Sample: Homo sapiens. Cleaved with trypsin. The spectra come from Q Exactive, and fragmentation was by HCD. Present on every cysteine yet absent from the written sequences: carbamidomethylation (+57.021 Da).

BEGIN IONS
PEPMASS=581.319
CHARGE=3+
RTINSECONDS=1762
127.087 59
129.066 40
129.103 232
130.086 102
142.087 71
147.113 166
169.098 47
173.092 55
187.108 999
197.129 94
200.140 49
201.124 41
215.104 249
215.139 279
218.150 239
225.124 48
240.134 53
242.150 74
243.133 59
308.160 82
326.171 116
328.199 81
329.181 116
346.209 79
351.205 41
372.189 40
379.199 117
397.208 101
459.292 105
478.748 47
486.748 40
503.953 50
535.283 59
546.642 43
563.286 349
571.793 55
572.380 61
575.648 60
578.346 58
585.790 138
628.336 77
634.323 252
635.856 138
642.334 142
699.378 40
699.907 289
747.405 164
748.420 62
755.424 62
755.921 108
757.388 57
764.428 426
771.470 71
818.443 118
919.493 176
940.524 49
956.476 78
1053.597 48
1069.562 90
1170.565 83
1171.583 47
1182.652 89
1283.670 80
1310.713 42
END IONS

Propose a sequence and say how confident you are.
DVEKN(+0.98)RVEAGALLQAK
ID confidence: 98%

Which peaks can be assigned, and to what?
- 187.108: a2
- 764.428: y14++
- 699.907: y13++
- 215.104: b2
- 218.150: y2
- 129.103: y1-H2O
- 147.113: y1
- 642.334: b12++
- 585.790: b11++
- 635.856: y12++
- 329.181: y3-NH3
- 755.921: y14-NH3++
- 459.292: y4
- 130.086: y1-NH3
- 1170.565: b11
- 328.199: y3-H2O
- 1283.670: b12
- 346.209: y3
- 242.150: int LQ
- 771.470: y8
- 755.424: y14-H2O++
- 572.380: y5
- 575.648: parent-NH3+++
- 578.346: y11++
- 200.140: y2-H2O
- 201.124: y2-NH3
- 129.066: int AG
- 372.189: b6++